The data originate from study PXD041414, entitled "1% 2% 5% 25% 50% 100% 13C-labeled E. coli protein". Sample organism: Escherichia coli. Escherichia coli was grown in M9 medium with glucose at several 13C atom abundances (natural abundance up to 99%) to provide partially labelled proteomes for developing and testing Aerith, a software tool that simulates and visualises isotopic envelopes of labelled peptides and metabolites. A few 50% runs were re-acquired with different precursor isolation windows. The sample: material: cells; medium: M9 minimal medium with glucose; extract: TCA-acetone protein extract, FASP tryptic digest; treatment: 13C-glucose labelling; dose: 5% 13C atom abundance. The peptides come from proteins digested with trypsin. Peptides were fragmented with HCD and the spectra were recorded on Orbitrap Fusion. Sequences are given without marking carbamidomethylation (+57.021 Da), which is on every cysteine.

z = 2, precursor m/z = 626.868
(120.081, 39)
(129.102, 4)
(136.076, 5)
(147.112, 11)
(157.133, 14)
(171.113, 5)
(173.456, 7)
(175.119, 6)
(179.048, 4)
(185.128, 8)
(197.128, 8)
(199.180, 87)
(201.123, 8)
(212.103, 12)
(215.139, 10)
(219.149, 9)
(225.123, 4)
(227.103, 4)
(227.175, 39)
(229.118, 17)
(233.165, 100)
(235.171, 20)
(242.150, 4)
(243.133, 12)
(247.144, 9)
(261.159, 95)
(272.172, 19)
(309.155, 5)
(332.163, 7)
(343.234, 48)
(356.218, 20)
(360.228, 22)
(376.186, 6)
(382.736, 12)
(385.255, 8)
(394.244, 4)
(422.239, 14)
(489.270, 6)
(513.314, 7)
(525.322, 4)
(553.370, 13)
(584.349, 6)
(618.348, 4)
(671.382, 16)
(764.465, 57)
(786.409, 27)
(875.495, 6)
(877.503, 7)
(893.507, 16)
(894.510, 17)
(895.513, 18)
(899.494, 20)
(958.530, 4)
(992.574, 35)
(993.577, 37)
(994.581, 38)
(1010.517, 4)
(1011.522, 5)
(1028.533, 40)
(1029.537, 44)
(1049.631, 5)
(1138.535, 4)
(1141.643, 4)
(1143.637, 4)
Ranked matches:
1) LFVEPNPIPVK (99%)
Modified residues: none; Chemical formula: C61H97N13O15; Explained intensity: 58%; Cleavages seen: 6 of 10; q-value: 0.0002; Taxon: Escherichia coli; Precursor neutral mass: 1251.721 Da
What each peak is: {"120.081": "Imm-F", "129.102": "y(1)-H2O", "147.112": "y(1)", "197.128": "internal-PV", "201.123": "internal-VE-CO", "212.103": "internal-PN", "219.149": "internal-FV-CO", "227.103": "internal-EP", "229.118": "internal-VE", "233.165": "a(2)", "247.144": "internal-FV", "261.159": "b(2)", "309.155": "internal-PNP", "343.234": "y(3)", "360.228": "b(3)", "376.186": "internal-FVE", "382.736": "y(7)++", "422.239": "internal-PNPI", "489.270": "b(4)", "553.370": "y(5)", "764.465": "y(7)", "875.495": "y(8)-H2O", "893.507": "y(8)", "894.510": "y(8) iso1", "895.513": "y(8) iso2", "992.574": "y(9)", "993.577": "y(9) iso1", "994.581": "y(9) iso2"}